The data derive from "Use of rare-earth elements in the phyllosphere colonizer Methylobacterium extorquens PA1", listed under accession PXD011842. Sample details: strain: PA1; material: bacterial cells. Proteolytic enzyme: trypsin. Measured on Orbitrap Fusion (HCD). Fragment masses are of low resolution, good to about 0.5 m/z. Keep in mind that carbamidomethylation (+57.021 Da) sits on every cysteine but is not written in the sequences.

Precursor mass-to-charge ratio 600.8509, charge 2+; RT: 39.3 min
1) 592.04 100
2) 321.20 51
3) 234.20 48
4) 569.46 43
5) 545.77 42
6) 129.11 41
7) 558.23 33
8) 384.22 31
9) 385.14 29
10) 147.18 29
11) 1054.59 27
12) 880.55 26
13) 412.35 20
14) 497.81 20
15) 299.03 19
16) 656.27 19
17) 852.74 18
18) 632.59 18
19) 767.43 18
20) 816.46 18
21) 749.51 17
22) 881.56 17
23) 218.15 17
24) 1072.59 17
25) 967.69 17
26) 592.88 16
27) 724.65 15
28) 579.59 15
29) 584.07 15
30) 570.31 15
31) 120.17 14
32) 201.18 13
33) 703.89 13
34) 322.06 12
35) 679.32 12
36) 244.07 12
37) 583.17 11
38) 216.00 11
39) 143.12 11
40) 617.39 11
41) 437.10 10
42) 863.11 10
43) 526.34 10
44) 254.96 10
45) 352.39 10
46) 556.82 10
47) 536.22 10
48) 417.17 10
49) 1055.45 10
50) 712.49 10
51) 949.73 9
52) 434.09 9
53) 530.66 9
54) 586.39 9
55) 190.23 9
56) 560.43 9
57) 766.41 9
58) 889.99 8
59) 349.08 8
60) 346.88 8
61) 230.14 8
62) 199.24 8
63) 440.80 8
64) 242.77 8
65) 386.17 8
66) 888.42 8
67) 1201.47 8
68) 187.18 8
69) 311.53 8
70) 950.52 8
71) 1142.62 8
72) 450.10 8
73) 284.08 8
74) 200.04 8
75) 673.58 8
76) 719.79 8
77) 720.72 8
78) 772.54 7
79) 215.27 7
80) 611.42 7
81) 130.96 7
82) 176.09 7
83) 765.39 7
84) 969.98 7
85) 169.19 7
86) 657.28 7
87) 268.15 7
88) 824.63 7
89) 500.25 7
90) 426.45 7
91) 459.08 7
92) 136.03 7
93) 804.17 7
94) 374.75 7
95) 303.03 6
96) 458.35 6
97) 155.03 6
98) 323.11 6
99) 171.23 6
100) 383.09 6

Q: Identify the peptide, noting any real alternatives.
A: RIDLAPTLSSK
How sure: high

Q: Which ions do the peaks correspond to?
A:
m/z 129.11: a1
m/z 147.18: y1
m/z 234.20: y2
m/z 268.15: y5²⁺
m/z 321.20: y3
m/z 352.39: y7²⁺
m/z 384.22: b7²⁺
m/z 569.46: b5
m/z 570.31: b5 iso1
m/z 592.04: parent-H2O²⁺
m/z 749.51: b7-H2O
m/z 767.43: b7
m/z 816.46: y8
m/z 880.55: b8
m/z 881.56: b8 iso1
m/z 967.69: b9
m/z 1054.59: b10
m/z 1055.45: b10 iso1

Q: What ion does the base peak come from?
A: The signal at m/z 592.04 corresponds to parent-H2O²⁺, namely the whole peptide after loss of water.

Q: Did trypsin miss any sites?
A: The number of missed sites is 1: after R1.